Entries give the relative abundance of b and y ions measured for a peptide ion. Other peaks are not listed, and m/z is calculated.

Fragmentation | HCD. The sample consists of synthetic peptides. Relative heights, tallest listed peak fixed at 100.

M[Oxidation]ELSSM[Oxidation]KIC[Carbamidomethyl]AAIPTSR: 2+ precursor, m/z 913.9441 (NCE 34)
175.119|13 "y(1)"
262.151|4 "y(2)"
277.085|20 "b(2)"
390.169|21 "b(3)"
460.251|100 "y(4)"
477.201|3 "b(4)"
558.813|5 "y(10)^2"
573.336|12 "y(5)"
644.373|11 "y(6)"
675.847|2 "y(12)^2"
715.410|17 "y(7)"
775.905|3 "y(14)^2"
875.440|60 "y(8)"
988.524|37 "y(9)"
1112.479|3 "b(9)"
1116.619|19 "y(10)"
1263.655|5 "y(11)"
1350.687|5 "y(12)"
1437.719|4 "y(13)"

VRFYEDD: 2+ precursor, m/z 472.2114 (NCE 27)
134.045|100 "y(1)"
249.072|95 "y(2)"
256.177|27 "b(2)"
348.179|6 "b(5)^2"
378.114|5 "y(3)"
403.245|11 "b(3)"
405.693|2 "b(6)^2"
566.309|42 "b(4)"
695.351|51 "b(5)"
810.378|21 "b(6)"

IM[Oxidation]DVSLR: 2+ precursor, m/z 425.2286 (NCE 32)
175.119|15 "y(1)"
261.127|8 "b(2)"
288.203|5 "y(2)"
368.687|4 "y(6)^2"
375.235|23 "y(3)"
376.154|6 "b(3)"
474.303|51 "y(4)"
589.330|100 "y(5)"
736.366|52 "y(6)"

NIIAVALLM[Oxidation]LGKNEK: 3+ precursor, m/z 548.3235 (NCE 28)
147.113|2 "y(1)"
228.134|24 "b(2)"
341.218|6 "b(3)"
390.198|1 "y(3)"
412.255|1 "b(4)"
474.763|1 "y(8)^2"
531.305|2 "y(9)^2"
566.823|10 "y(10)^2"
575.315|3 "y(5)"
616.358|14 "y(11)^2"
651.876|38 "y(12)^2"
688.399|2 "y(6)"
708.418|100 "y(13)^2"
764.960|1 "y(14)^2"
835.434|2 "y(7)"
948.518|3 "y(8)"
1061.602|2 "y(9)"
1132.639|1 "y(10)"

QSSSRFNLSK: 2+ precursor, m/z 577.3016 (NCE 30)
147.113|75 "y(1)"
216.098|8 "b(2)"
234.145|100 "y(2)"
347.229|13 "y(3)"
404.191|14 "b(7)^2"
460.733|8 "b(8)^2"
469.756|6 "y(8)^2"
504.249|37 "b(9)^2"
513.272|19 "y(9)^2"
608.340|5 "y(5)"
807.374|30 "b(7)"
851.473|8 "y(7)"
920.458|52 "b(8)"
938.505|37 "y(8)"
1007.490|67 "b(9)"
1025.537|59 "y(9)"

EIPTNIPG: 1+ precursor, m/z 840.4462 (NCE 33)
173.092|36 "y(2)"
243.134|12 "b(2)"
286.176|9 "y(3)"
555.277|100 "b(5)"
598.320|18 "y(6)"
668.361|42 "b(6)"

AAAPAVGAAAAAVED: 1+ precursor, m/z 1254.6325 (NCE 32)
143.081|4 "b(2)"
214.119|12 "b(3)"
263.087|3 "y(2)"
311.171|21 "b(4)"
362.156|2 "y(3)"
382.208|27 "b(5)"
433.193|1 "y(4)"
481.277|33 "b(6)"
538.298|94 "b(7)"
575.267|1 "y(6)"
609.336|100 "b(8)"
680.373|92 "b(9)"
751.410|55 "b(10)"
822.447|30 "b(11)"
893.484|10 "b(12)"
1041.521|4 "y(12)"

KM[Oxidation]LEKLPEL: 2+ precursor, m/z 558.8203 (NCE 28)
132.102|4 "y(1)"
261.145|2 "y(2)"
276.138|8 "b(2)"
358.197|100 "y(3)"
380.225|1 "b(6)^2"
389.222|4 "b(3)"
428.752|13 "b(7)^2"
471.281|11 "y(4)"
493.273|57 "b(8)^2"
494.773|4 "y(8)^2"
518.264|5 "b(4)"
599.376|8 "y(5)"
646.359|11 "b(5)"
728.419|9 "y(6)"
759.443|54 "b(6)"
841.503|20 "y(7)"
985.539|3 "b(8)"
988.538|22 "y(8)"